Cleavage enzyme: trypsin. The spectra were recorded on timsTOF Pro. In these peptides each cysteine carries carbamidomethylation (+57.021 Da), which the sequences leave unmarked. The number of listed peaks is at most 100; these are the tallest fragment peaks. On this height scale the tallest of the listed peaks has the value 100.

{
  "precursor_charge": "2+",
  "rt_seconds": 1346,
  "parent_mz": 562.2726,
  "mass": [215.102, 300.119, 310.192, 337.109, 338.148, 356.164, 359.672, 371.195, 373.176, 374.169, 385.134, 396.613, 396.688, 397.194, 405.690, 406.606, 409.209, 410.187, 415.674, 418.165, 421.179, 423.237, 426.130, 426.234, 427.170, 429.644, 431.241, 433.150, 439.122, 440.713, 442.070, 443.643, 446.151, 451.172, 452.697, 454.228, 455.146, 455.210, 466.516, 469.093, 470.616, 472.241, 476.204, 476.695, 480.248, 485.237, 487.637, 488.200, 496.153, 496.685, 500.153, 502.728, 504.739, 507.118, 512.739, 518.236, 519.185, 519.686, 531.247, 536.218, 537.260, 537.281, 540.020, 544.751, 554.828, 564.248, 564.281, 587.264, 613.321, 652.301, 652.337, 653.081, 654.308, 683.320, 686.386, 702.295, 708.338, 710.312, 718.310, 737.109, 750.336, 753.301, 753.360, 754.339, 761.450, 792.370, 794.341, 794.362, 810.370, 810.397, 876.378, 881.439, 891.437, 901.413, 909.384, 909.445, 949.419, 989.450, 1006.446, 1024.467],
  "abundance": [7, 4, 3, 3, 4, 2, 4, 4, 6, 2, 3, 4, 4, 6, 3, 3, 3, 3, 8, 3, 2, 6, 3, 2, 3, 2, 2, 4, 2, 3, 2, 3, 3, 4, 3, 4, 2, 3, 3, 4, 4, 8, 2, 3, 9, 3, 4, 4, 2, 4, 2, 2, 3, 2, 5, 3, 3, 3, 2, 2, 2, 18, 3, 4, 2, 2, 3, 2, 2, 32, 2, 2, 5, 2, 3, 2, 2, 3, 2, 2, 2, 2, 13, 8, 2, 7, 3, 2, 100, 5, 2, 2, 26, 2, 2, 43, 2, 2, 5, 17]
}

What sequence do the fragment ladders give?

The 2+ precursor ion, m/z 562.2726, has neutral mass 1122.531 Da.

y series from the C-terminal end, starting value H2O + H+ (19.018):
y(n) 423.237: +404.219 = a stretch that the mass alone does not identify
y(n) 480.248: +57.011 = G
y(n) 537.281: +57.033 = G
y(n) 652.301: +115.020 = D
y(n) 753.360: +101.059 = T
y(n) 810.370: +57.010 = G
y(n) 909.445: +99.075 = V
y(n) 1024.467: +115.022 = D
Remaining mass between the last y ion and MH+: 99.07 = V

The b-ion series, read from the N-terminus, with a start of 1.007 (one proton):
b2 215.102: +214.095 = a gap that fits D + V (order open)
b(n) 371.195: +156.093 = a gap that fits R, or G + V (order open)
b(n) 472.241: +101.046 = T
b(n) 587.264: +115.023 = D
b(n) 949.419: +362.155 = a stretch that the mass alone does not identify
(MH+ - H2O) less the final b ion: 156.11 = R

Joining the ladders at b 949.419 and y 423.237: 248.11 = a gap that fits F + T (order open)

From these steps alone: VDVGTDGG<gap 248.11>R.

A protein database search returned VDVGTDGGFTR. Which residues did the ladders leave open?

Gap 248.11 -> FT (248.116)
Its calculated mass is 1122.531 Da, and the precursor gives 1122.531.

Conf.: very strong, 99%
Fragment matches:
y8+: 810.37
y9+: 909.45
y6+: 652.30
y9-H2O+: 891.44
y5+: 537.28
y10+: 1024.47
y7+: 753.36
y4+: 480.25
b5+: 472.24
y8-H2O+: 792.37
b2+: 215.10
y3+: 423.24
y10-H2O+: 1006.45
y10++: 512.74
y8-H2O++: 396.69
b5-H2O+: 454.23
b4+: 371.20
y8++: 405.69
b6+: 587.26
b10+: 949.42